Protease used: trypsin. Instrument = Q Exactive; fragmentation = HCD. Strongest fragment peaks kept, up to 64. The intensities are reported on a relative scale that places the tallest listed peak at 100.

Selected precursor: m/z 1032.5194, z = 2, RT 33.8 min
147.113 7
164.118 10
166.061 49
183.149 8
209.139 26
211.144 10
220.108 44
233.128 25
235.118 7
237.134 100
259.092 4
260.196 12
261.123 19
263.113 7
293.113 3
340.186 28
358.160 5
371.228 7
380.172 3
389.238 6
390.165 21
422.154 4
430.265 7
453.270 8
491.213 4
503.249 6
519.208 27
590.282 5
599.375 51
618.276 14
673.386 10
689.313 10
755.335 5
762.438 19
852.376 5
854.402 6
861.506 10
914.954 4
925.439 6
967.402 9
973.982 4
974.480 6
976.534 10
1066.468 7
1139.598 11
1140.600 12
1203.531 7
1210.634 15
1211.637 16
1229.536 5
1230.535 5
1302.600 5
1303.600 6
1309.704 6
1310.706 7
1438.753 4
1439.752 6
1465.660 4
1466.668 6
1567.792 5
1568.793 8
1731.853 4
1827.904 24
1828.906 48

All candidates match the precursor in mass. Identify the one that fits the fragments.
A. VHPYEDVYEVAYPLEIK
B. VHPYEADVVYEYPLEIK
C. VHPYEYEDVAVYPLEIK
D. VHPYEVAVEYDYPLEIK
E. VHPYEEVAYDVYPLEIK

Pick E, VHPYEEVAYDVYPLEIK. Count the b and y ions that match: 11 for A, 11 for B, 13 for C, 11 for D and 20 for E.

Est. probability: 99%
Ion assignments:
- b2, 237.134
- y5, 599.375
- y15 iso1, 1828.906
- PLE internal, 340.186
- PYEE internal, 519.208
- a2, 209.139
- PY-CO internal, 233.128
- y15, 1827.904
- PYE internal, 390.165
- PY internal, 261.123
- y6, 762.438
- y10 iso1, 1211.637
- y10, 1210.634
- PYEEV internal, 618.276
- y2, 260.196
- y9 iso1, 1140.600
- y9, 1139.598
- y7, 861.506
- PYEEVA internal, 689.313
- PL internal, 211.144
- y8, 976.534
- y13 iso1, 1568.793
- PL-CO internal, 183.149
- PLEI internal, 453.270
- b10, 1203.531
- y1, 147.113
- HP internal, 235.118
- y11 iso1, 1310.706
- y3-H2O, 371.228
- b8, 925.439
- b7, 854.402
- b12 iso1, 1466.668
- y12 iso1, 1439.752
- y16-NH3++, 974.480
- y11, 1309.704
- b11 iso1, 1303.600
- y3, 389.238
- YPLE internal, 503.249
- y13, 1567.792
- b6, 755.335
- b11, 1302.600
- EEV internal, 358.160
- b12, 1465.660
- YEE internal, 422.154
- EE internal, 259.092
- y12, 1438.753
- y16-H2O++, 973.982
- YE internal, 293.113